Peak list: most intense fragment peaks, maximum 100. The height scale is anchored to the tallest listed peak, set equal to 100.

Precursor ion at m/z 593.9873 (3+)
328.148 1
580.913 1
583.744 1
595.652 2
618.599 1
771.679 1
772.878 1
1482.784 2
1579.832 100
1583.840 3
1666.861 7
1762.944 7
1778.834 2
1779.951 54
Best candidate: no reliable match

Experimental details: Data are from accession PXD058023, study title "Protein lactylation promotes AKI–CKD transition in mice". The origin of the sample is Mus musculus. Sample details: material: kidney. Digestion was done with trypsin. Spectrometer: timsTOF Pro. Peaks come from MaxQuant's processed lists, in which most multiply charged fragments are given as 1+.